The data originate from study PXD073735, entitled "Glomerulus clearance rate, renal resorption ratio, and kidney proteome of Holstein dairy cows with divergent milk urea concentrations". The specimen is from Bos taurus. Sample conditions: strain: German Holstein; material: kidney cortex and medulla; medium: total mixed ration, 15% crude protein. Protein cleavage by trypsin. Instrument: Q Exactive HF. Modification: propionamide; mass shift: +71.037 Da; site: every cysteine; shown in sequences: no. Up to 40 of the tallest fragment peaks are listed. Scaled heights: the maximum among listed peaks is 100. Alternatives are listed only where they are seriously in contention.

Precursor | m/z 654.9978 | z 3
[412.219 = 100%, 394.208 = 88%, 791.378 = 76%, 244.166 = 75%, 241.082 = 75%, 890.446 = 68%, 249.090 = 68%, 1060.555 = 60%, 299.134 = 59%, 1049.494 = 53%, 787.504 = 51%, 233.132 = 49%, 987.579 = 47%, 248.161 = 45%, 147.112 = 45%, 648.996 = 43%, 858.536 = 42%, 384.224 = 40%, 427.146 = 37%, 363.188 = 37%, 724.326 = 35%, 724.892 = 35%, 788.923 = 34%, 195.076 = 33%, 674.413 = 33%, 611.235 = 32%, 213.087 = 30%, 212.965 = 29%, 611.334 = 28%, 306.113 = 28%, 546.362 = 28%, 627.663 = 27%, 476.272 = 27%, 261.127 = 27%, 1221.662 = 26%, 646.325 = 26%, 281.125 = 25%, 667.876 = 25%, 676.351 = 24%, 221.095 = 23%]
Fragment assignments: 147.112 y1, 546.362 y5, 674.413 y6, 787.504 y7, 858.536 y8, 987.579 y9, 1221.662 y11, 611.334 y11++, 667.876 y12++, 724.892 y13++, 788.923 y15++, 241.082 b2-NH3, 427.146 b4-NH3, 611.235 b6-H2O, 724.326 b7-H2O, 648.996 prec-H2O+++, 384.224 int. ALQA
ID: QEEGANLSM(ox)EALQASLKK
Confidence: 0.99
Monoisotopic mass: 1961.9728 Da
Error: -0.6 ppm
Cleavages seen: 10 of 17
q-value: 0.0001
Protein: Solute carrier family 22 member 6 (SLC22A6, Q864Z3)
Taxon: Bos taurus
Residues whose order the peaks leave open: Q1-E3, G4-A5, S8-M9, A14-K17
Further peaks fit a co-eluting peptide: M(ox)TGLVDEAIDTK (2+, m/z 654.82): 248.161 y2, 249.090 b2, 306.113 b3, 363.188 y3, 476.272 y4, 676.351 y6, 791.378 y7, 890.446 y8, 1060.555 y10